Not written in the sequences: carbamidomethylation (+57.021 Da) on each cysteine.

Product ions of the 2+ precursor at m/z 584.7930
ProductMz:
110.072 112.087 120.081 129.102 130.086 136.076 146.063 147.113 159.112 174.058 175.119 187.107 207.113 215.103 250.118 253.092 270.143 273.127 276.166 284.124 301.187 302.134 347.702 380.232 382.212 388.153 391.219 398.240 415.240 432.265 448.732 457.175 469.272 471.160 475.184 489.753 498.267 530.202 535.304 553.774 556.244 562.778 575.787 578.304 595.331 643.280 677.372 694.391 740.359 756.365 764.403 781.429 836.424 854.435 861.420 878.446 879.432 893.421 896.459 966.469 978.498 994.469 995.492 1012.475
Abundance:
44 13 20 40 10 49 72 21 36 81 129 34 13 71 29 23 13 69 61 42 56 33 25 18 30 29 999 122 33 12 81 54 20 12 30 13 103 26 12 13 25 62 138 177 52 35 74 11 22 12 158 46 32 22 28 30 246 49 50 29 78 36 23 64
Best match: (ac)-MVDSVYRTR
Posterior probability: 99%
Modifications: acetylation on the N-terminus | Theoretical neutral mass: 1167.5706 Da | Mass error: +0.7 ppm | Bonds covered: 8 of 8 | Source protein: Glycine N-methyltransferase (GNMT, Q14749) | Position in protein: 1-9 | Order taken from the database: none
Fragment annotation: y1 at 175.119, y2 at 276.166, y3 at 432.265, y4 at 595.331, y5 at 694.391, y5^2+ at 347.702, y6 at 781.429, y6^2+ at 391.219, y7 at 896.459, y7^2+ at 448.732, y8^2+ at 498.267, b1 at 174.058, b2 at 273.127, b3 at 388.153, b4 at 475.184, b7 at 893.421, b8 at 994.469, y3-17 at 415.240, y4-17 at 578.304, y5-17 at 677.372, y6-17 at 764.403, y6-18^2+ at 382.212, y7-18 at 878.446, y7-17 at 879.432, y8-17 at 978.498, y8-17^2+ at 489.753, b4-18 at 457.175, b5-18 at 556.244, a1 at 146.063, a8 at 966.469, parent-18^2+ at 575.787, int SV-28 at 159.112, int SV at 187.107, int VD at 215.103, int VDS-18 at 284.124, int VDS at 302.134, R-17 immonium at 112.087, Y immonium at 136.076

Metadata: Species of origin: Homo sapiens. The protease used was trypsin. Dissociation method: HCD.